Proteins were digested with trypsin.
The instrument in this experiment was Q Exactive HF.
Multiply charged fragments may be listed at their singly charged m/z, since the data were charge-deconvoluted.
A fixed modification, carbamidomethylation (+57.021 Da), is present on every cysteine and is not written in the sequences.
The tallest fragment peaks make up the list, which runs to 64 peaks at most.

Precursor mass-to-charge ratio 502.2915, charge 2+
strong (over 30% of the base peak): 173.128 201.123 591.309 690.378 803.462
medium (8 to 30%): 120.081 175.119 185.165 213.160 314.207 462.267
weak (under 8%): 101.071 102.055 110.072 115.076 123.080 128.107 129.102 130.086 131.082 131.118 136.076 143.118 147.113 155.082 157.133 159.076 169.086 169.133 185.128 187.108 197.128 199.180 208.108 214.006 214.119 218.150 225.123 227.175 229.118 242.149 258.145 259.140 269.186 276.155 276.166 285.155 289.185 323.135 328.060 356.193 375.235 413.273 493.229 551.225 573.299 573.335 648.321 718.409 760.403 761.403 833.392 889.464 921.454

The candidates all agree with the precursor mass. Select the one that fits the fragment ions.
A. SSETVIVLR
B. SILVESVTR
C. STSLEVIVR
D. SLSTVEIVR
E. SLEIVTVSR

Answer: B

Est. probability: 99%
Peaks accounted for:
* 102.055 = immonium E
* 173.128 = a2
* 175.119 = y1
* 185.165 = LV-CO internal
* 187.108 = SV internal
* 199.180 = IL-CO internal
* 201.123 = b2
* 213.160 = LV internal
* 227.175 = IL internal
* 229.118 = VE internal
* 259.140 = y2-NH3
* 276.166 = y2
* 314.207 = b3
* 375.235 = y3
* 413.273 = b4
* 462.267 = y4
* 573.299 = y5-H2O
* 591.309 = y5
* 690.378 = y6
* 803.462 = y7